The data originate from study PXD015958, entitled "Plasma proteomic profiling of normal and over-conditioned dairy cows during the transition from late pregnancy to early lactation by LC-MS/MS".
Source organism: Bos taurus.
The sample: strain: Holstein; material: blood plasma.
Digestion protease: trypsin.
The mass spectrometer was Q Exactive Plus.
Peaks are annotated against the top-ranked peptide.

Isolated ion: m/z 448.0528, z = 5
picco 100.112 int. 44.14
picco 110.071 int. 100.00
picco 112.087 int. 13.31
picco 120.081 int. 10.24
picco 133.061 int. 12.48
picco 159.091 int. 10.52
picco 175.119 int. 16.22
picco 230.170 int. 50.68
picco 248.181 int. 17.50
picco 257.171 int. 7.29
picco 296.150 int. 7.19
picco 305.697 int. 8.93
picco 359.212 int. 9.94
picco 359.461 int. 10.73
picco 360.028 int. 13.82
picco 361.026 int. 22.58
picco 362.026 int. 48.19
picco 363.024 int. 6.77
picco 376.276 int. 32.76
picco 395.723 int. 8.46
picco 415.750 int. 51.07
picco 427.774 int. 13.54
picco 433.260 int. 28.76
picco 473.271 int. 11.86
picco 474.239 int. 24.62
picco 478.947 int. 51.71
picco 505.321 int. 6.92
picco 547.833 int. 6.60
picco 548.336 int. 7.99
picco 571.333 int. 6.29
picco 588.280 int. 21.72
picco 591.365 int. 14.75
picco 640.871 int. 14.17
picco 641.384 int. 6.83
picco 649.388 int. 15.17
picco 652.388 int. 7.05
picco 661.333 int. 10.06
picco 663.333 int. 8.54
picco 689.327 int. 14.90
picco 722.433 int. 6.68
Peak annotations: H immonium = 110.071, R-NH3 immonium = 112.087, W immonium = 159.091, y1 = 175.119, cleaved tag = 230.170, b1 = 359.212, y5²⁺ = 427.774, y8³⁺ = 433.260, b2 = 474.239, y9³⁺ = 478.947, y7-NH3²⁺ = 547.833, y7-NH3²⁺ iso1 = 548.336, b3 = 588.280, y8-NH3²⁺ = 640.871, y8²⁺ = 649.388, a4 = 661.333, b4 = 689.327
Peptide matches:
1. [TMT6plex]-EDNTIHWTRPQK[TMT6plex]PR (high)
Precursor mass error: -0.1 ppm | Bond coverage: 8 of 13 | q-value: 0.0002 | From protein: Alpha-2-macroglobulin (A2M, Q7SIH1) | Location: 1214-1227 | Observed mass: 2235.228 Da | Stretches of unproven order: W7-R9, P10-P13